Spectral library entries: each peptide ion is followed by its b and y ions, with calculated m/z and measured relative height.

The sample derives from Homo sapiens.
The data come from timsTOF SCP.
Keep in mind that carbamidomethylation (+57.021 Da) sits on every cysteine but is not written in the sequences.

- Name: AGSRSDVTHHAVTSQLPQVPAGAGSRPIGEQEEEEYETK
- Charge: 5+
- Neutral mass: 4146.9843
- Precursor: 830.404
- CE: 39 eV
ProductMz        RA     label
-----------------------------
  377.203     0.461        y3
  540.266     0.184        y4
  560.268     0.503    b11 2+
  669.309     0.560        y5
  767.871     0.369    b15 2+
  774.374     0.823        b8
  798.352     0.617        y6
  824.414     0.525    b16 2+
  911.433     0.624        b9
  936.969     1.000    b18 2+
  940.929     0.064    y16 2+
  986.503     0.496    b19 2+
 1004.958     0.383    y18 2+
 1040.477     0.660    y19 2+
 1056.437     0.553        y8
 1089.003     0.589    y20 2+

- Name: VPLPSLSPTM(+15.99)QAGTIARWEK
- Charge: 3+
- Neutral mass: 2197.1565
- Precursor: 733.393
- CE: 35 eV
ProductMz        RA     label
-----------------------------
  310.213     0.994        b3
  407.265     0.506        b4
  452.256     0.695     y7 2+
  480.767     0.655     y8 2+
  516.285     0.839     y9 2+
  580.315     0.259    y10 2+
  607.381     0.241        b6
  618.336     0.379        y4
  653.832     0.506    y11 2+
  689.373     0.402        y5
  694.413     0.443        b7
  752.883     0.839    y13 2+
  796.398     0.730    y14 2+
  802.457     0.305        y6
  852.941     0.345    y15 2+
  892.514     0.328        b9
  896.457     0.500    y16 2+
  903.505     0.437        y7
  944.983     1.000    y17 2+
  960.526     0.224        y8
 1001.525     0.575    y18 2+
 1031.563     0.161        y9
 1039.549     0.374       b10
 1050.051     0.379    y19 2+
 1159.622     0.287       y10
 1167.608     0.437       b11
 1238.645     0.299       b12

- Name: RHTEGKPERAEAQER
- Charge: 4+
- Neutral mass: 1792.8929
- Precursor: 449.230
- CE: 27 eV
ProductMz        RA     label
-----------------------------
  294.167     1.000        b2
  355.191     0.980     b6 2+
  403.717     0.719     b7 2+
  430.223     0.771     y7 2+
  494.744     0.706     y8 2+
  503.257     0.418        y4
  524.258     0.529        b4
  543.270     0.961     y9 2+
  581.279     0.451        b5
  632.300     0.177        y5
  635.829     0.771    y11 2+
  703.337     0.464        y6
  709.374     0.399        b6
  859.438     0.882        y7

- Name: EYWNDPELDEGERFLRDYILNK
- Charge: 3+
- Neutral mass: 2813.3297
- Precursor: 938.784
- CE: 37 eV
ProductMz        RA     label
-----------------------------
  261.156     0.786        y2
  293.113     0.313        b2
  461.261     0.481     y7 2+
  479.193     0.435        b3
  593.235     0.214        b4
  708.262     0.328        b5
  826.941     1.000    y13 2+
  940.997     0.740    y15 2+
 1054.045     0.641    y17 2+
 1168.579     0.718    y19 2+
 1261.619     0.496    y20 2+

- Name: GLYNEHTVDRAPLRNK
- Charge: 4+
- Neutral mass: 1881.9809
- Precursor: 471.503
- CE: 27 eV
ProductMz        RA     label
-----------------------------
  427.770     1.000     y7 2+
  485.283     0.583     y8 2+
  534.817     0.738     y9 2+
  585.341     0.577    y10 2+
  627.394     0.244        y5
  653.871     0.583    y11 2+
  677.331     0.363    b12 2+
  698.431     0.560        y6
  718.392     0.929    y12 2+
  775.413     0.774    y13 2+

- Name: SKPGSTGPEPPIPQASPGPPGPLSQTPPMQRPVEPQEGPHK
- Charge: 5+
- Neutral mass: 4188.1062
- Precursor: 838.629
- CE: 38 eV
ProductMz        RA     label
-----------------------------
  469.733     0.189    b10 2+
  518.259     0.484    b11 2+
  558.288     0.331        b6
  559.285     0.345    y10 2+
  615.310     0.256        b7
  687.357     0.370    b14 2+
  695.347     0.448        y6
  722.875     0.249    b15 2+
  766.391     0.491    b16 2+
  766.886     0.274    y13 2+
  792.400     0.210        y7
  815.412     0.395    y14 2+
  841.405     0.495        b9
  843.428     0.214    b18 2+
  863.938     1.000    y15 2+
  891.955     0.231    b19 2+
  914.462     0.235    y16 2+
  921.442     0.214        y8
  938.458     0.231       b10
  968.992     0.235    b21 2+
  978.491     0.363    y17 2+
 1017.518     0.036    b22 2+
 1020.511     0.402        y9
 1022.007     0.559    y18 2+
 1035.510     0.306       b11
 1078.549     0.260    y19 2+
 1148.595     0.431       b12
 1204.113     0.274    y22 2+
 1232.129     0.238    b26 2+
 1245.647     0.238       b13